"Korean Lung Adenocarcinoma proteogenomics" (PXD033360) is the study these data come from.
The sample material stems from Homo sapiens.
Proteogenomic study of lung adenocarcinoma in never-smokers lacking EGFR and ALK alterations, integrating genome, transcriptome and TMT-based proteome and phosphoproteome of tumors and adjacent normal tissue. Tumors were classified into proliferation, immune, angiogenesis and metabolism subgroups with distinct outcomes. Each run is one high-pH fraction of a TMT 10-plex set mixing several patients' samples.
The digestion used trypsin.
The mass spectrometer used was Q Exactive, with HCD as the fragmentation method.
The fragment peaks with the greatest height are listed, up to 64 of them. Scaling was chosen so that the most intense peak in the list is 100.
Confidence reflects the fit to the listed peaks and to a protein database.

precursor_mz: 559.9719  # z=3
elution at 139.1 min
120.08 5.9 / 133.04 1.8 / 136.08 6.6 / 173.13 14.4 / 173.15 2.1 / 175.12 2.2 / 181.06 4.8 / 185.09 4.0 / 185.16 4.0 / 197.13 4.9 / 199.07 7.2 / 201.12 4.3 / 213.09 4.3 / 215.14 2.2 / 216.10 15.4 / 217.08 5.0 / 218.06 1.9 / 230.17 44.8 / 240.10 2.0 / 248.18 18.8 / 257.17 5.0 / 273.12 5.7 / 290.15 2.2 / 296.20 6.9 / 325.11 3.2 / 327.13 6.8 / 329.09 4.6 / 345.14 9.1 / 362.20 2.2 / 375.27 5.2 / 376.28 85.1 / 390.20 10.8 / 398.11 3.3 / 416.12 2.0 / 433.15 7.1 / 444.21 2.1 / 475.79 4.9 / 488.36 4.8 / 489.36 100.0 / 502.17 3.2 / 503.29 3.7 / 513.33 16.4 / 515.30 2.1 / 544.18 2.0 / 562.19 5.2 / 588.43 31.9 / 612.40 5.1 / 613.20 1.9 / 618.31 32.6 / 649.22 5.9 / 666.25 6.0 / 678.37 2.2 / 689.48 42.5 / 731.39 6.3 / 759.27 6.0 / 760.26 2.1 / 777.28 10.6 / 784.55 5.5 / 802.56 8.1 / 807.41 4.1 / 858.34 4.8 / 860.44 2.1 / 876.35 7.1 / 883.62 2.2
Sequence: SQGC(+57.02)SEQVLTVLK(+229.16) (high, 99%)
Chemical formula: C68[13C]4H125N18[15N]O24S | Calculated monoisotopic mass: 1676.8970 Da | Share of listed intensity explained: 69% | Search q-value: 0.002 | Protein: DNA-dependent protein kinase catalytic subunit (PRKDC, P78527) | Location: 3290-3302 | Organism: Homo sapiens | Order not fixed by the main ion series: S1-Q2, S5-E6
Peak identities:
376.28: y1
489.36: y2
588.43: y3
689.48: y4
802.56: y5
216.10: b2
273.12: b3
433.15: b4
649.22: b6
777.28: b7
876.35: b8
784.55: y5-18
883.62: y6-18
199.07: b2-17
416.12: b4-17
502.17: b5-18
759.27: b7-18
760.26: b7-17
858.34: b8-18
173.13: internal-TV-28
197.13: internal-LT-18
201.12: internal-TV
215.14: internal-LT
217.08: internal-SE
218.06: internal-GC(+57.02)
327.13: internal-SEQ-18
345.14: internal-SEQ
444.21: internal-SEQV
133.04: imm C(cam)
230.17: cleaved tag